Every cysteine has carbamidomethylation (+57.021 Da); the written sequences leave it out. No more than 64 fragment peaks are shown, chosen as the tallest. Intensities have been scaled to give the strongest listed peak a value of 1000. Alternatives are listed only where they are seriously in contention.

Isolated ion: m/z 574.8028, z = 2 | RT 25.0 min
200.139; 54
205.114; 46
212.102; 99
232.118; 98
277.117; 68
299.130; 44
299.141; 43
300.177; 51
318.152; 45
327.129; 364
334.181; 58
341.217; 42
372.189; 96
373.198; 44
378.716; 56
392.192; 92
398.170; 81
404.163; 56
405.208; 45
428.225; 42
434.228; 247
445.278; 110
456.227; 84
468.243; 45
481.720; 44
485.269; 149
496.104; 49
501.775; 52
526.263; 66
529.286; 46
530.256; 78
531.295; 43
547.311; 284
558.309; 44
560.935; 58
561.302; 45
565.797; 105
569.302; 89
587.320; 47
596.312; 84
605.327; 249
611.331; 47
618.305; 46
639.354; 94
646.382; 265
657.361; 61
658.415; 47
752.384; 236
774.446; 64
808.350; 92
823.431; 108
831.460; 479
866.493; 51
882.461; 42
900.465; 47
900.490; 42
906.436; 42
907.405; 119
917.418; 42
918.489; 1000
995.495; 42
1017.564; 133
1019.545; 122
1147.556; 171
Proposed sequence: MVSGQVLTADK
How sure: 99%
Runners-up: n/a
PTMs: none
Formula: C48H85N13O17S
Error: +0.3 ppm
Matched intensity: 41%
Backbone bonds with an ion: 7 of 10
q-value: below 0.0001
Stretches of unproven order: T8-K11
Ions assigned: y9+ at 918.489, y8+ at 831.460, y5+ at 547.311, y6+ at 646.382, y4+ at 434.228, y10+ at 1017.564, prec-H2O++ at 565.797, int VSGQ at 372.189, y7+ at 774.446, y7-H2O++ at 378.716, b3+ at 318.152, y9-H2O+ at 900.490

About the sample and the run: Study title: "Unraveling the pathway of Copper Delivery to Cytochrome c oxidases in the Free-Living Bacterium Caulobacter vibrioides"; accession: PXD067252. Sample source (organism): Caulobacter vibrioides NA1000. The sample: strain: NA1000; material: whole cells. Enzymatic digestion was performed using trypsin. For these measurements the instrument was timsTOF Pro.